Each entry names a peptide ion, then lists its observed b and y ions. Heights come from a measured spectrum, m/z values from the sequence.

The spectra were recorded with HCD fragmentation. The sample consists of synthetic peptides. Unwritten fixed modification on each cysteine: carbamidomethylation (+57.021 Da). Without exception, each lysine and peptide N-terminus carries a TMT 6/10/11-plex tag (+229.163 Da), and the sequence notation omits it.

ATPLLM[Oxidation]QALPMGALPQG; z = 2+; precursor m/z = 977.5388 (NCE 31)
301.151 [100] y3
1184.691 [61] b9
1071.607 [22] b8
725.476 [14] b5
204.098 [12] y2
770.387 [12] y8
414.235 [10] y4
402.255 [9] b2
1000.570 [9] b7
1653.927 [8] b14
612.392 [6] b4
872.511 [6] b6
1540.843 [6] b13

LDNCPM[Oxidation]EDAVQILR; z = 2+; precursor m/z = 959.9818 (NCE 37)
699.451 [100] y6
458.281 [84] b2
732.355 [59] b4
175.119 [45] y1
343.254 [34] b1
572.324 [30] b3
814.478 [18] y7
288.203 [10] y2
529.346 [9] y4
943.521 [9] y8
401.287 [8] y3
628.414 [6] y5
674.323 [3] y11^2
731.345 [3] y12^2
829.408 [3] b5
1220.512 [3] b8
1291.550 [3] b9
976.443 [2] b6
1187.609 [2] y10
1390.618 [2] b10
1461.682 [1] y12

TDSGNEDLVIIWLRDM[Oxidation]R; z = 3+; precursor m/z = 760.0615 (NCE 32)
979.015 [100] b15^2
948.411 [53] b7
322.154 [31] y2
1061.495 [22] b8
446.245 [18] b2
1160.563 [17] b9
175.119 [10] y1
704.341 [9] b5
1273.647 [7] b10
833.384 [6] b6
533.277 [5] b3
590.298 [5] b4
331.218 [4] b1
665.887 [4] y10^2
921.502 [4] b14^2
1386.731 [4] b11
916.970 [3] y15^2
1052.533 [2] b16^2
437.181 [1] y3

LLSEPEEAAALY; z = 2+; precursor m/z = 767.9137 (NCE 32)
672.413 [100] b4
898.508 [32] b6
1027.551 [30] b7
1240.662 [23] b10
1169.625 [19] b9
1098.588 [16] b8
295.165 [12] y2
456.338 [8] b2
182.081 [6] y1
543.370 [6] b3
343.254 [3] b1
769.466 [3] b5
1353.746 [1] b11

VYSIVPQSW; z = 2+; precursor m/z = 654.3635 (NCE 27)
791.486 [100] b5
517.241 [34] y4
692.418 [23] b4
1016.598 [13] b7
292.129 [9] y2
205.097 [4] y1
579.334 [4] b3
1103.630 [4] b8
329.239 [2] b1
492.302 [1] b2
616.309 [1] y5

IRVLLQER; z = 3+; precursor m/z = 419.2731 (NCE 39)
175.119 [100] y1
545.304 [70] y4
250.181 [61] b2^2
432.220 [56] y3
412.800 [40] b5^2
476.829 [39] b6^2
356.258 [36] b4^2
658.388 [29] y5
343.254 [26] b1
541.350 [23] b7^2
304.162 [16] y2
757.457 [15] y6
299.716 [10] b3^2
457.283 [5] y7^2
824.592 [4] b5
711.508 [3] b4
499.355 [2] b2
273.156 [1] y4^2
952.651 [1] b6

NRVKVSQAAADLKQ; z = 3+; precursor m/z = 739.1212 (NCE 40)
799.973 [100] b11^2
617.418 [58] y3
635.903 [35] b7^2
671.422 [31] b8^2
504.334 [29] y2
147.076 [17] y1
732.445 [17] y4
803.482 [14] y5
874.520 [14] y6
742.459 [13] b10^2
500.314 [12] b2
945.557 [12] y7
1598.938 [12] b11
571.874 [11] b6^2
528.358 [10] b5^2
856.515 [10] b12^2
478.824 [8] b4^2
599.383 [8] b3
1160.647 [8] y9
344.213 [5] b1

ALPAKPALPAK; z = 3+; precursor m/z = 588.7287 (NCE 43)
544.366 [100] y3
301.207 [85] b1
414.291 [59] b2
376.276 [39] y1
470.323 [36] b5^2
825.540 [36] y6
554.368 [32] b7^2
675.947 [20] y9^2
657.450 [15] y4
610.910 [12] b8^2
447.313 [11] y2
582.381 [10] b4
272.686 [4] y3^2
511.344 [4] b3
518.850 [4] b6^2
591.902 [4] y7^2
728.487 [4] y5
627.421 [3] y8^2
732.489 [3] y10^2
939.639 [3] b5
1036.692 [2] b6
1107.729 [1] b7

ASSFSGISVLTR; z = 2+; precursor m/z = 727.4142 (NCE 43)
175.119 [100] y1
766.393 [94] b6
301.207 [53] b1
966.509 [41] b8
475.271 [34] b3
622.340 [31] b4
709.372 [31] b5
388.239 [29] b2
879.477 [28] b7
1153.621 [20] y11
276.167 [16] y2
389.251 [15] y3
832.489 [15] y8
1066.589 [14] y10
575.351 [12] y5
745.457 [10] y7
488.319 [9] y4
1279.710 [9] b11
979.557 [8] y9
1065.578 [6] b9
688.435 [3] y6
1178.662 [3] b10
373.232 [2] y7^2

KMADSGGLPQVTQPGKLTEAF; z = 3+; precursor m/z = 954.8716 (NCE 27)
1091.630 [100] y8
609.849 [87] b8^2
822.962 [84] y13^2
771.939 [79] b11^2
722.405 [73] b10^2
886.492 [67] b13^2
1218.692 [60] b8
822.463 [47] b12^2
546.319 [39] y8^2
1219.688 [37] y9
610.348 [35] y9^2
452.770 [24] b4^2
1320.736 [24] y10
553.307 [16] b7^2
658.376 [9] b9^2
904.533 [8] b4
1105.608 [6] b7
994.577 [5] y7
1419.804 [5] y11
1644.916 [5] y13
660.872 [3] y10^2
1443.803 [3] b10
1542.871 [3] b11
524.797 [2] b6^2
587.428 [2] b1
710.406 [2] y11^2
879.504 [2] y14^2
937.556 [2] y6
1048.586 [2] b6
1142.159 [2] b16^2
1198.701 [2] b17^2
1547.863 [2] y12
166.086 [1] y1
237.123 [1] y2
395.257 [1] b3^2
496.286 [1] b5^2
580.298 [1] y5
963.530 [1] b15^2
991.565 [1] b5
1643.919 [1] b12
1771.978 [1] b13

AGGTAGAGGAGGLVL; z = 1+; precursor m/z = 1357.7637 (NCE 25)
1226.669 [100] b14
1127.601 [67] b13
715.394 [49] b7
900.474 [44] b10
587.335 [31] b5
1014.517 [23] b12
772.415 [22] b8
829.437 [20] b9
957.495 [20] b11
644.357 [17] b6
516.298 [14] b4
1057.564 [10] y14
301.207 [7] b1
771.436 [5] y10
358.229 [4] b2
415.250 [4] b3
643.377 [3] y8
842.473 [3] y11
714.414 [2] y9
1000.542 [2] y13
586.356 [1] y7
943.521 [1] y12